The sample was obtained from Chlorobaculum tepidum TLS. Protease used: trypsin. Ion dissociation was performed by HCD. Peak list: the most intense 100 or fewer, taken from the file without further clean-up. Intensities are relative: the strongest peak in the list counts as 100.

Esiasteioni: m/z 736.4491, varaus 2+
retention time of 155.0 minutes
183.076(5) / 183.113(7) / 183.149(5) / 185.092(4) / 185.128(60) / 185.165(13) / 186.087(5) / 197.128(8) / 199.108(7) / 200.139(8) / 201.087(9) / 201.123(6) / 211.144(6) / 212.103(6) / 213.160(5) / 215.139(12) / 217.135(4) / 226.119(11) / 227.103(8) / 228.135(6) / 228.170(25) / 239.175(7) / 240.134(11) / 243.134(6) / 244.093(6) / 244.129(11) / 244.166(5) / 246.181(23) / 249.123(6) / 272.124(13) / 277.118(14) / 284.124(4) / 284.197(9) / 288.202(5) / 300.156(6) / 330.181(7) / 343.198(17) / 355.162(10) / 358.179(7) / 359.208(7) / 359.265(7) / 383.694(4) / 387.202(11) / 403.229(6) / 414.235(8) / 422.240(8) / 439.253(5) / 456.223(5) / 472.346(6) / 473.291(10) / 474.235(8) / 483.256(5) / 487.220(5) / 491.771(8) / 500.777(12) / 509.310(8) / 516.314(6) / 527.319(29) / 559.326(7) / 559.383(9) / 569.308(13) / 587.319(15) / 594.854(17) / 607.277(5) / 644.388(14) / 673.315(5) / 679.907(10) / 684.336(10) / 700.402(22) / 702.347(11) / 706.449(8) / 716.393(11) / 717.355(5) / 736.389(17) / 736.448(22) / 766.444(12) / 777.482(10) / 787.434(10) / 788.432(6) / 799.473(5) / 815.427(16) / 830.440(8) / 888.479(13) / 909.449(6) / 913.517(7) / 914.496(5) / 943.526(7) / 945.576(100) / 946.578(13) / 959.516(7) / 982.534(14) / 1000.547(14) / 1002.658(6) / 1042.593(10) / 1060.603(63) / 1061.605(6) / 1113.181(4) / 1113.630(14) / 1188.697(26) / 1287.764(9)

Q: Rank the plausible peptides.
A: {"IAVKDPAAFSLIVK": 0.99}

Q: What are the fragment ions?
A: 183.113 int(SL-H2O); 185.128 b2+; 185.165 int(IV-CO); 201.123 int(SL); 213.160 int(IV); 228.170 y2-H2O+; 240.134 int(PAA); 244.129 int(KD); 246.181 y2+; 284.124 int(DPA); 284.197 b3+; 343.198 int(VKD); 355.162 int(DPAA); 359.265 y3+; 387.202 int(PAAF); 414.235 int(AVKD); 472.346 y4+; 473.291 y9++; 474.235 int(PAAFS); 491.771 b10-H2O++; 500.777 b10++; 509.310 b5-H2O+; 527.319 b5+; 559.383 y5+; 587.319 int(PAAFSL); 594.854 y11++; 644.388 y12++; 679.907 y13++; 706.449 y6+; 736.448 prec++; 766.444 b8+; 777.482 y7+; 913.517 b9+; 945.576 y9+; 946.578 y9+ isotope; 982.534 b10-H2O+; 1000.547 b10+; 1042.593 y10-H2O+; 1060.603 y10+; 1061.605 y10+ isotope; 1113.630 b11+; 1188.697 y11+; 1287.764 y12+

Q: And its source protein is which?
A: Large ribosomal subunit protein bL20 (rplT, Q8KAM7), residues 98 to 111.